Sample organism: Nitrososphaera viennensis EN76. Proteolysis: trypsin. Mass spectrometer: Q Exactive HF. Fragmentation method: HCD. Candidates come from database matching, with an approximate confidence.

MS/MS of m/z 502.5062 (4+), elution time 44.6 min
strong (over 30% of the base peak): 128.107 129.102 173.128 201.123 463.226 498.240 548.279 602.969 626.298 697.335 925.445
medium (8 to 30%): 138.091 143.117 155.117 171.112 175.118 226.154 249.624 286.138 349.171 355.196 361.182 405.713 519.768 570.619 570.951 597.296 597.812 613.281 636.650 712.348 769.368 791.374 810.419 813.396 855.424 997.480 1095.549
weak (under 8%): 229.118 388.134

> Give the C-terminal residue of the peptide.
Arginine [R].

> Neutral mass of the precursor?
Result 2005.996 Da; calc: (m/z − 1.00728) × 4.

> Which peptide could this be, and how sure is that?
VTPKEEEVGLDLAQHGER [very strong, 99%]

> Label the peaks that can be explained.
y1: 175.118
y3: 361.182
y4: 498.240
y4²⁺: 249.624
y5: 626.298
y6: 697.335
y6²⁺: 349.171
y7: 810.419
y7²⁺: 405.713
y8: 925.445
y8²⁺: 463.226
y9²⁺: 519.768
y10: 1095.549
y10²⁺: 548.279
y11²⁺: 597.812
y14²⁺: 791.374
y15²⁺: 855.424
y15³⁺: 570.619
y16³⁺: 602.969
y17³⁺: 636.650
b2: 201.123
b7: 813.396
a2: 173.128
int GL-CO: 143.117
int GL: 171.112
int PK: 226.154
int EV: 229.118
int EVG: 286.138
int PKE: 355.196
int EEE: 388.134
int PKEEE: 613.281
int PKEEEV: 712.348
y15³⁺+i: 570.951

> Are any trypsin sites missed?
Cleavage was missed after K4, for a total of 1.

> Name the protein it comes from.
Ammonium transporter (amt1, A0A060HFT5), residues 480 to 497.

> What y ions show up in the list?
y1, y3, y4, y5, y6, y7, y8, y9, y10, y11, y14, y15, y16 and y17.

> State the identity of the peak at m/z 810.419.
m/z 810.419 is y7: the last 7 residues (LAQHGER), charge 1+.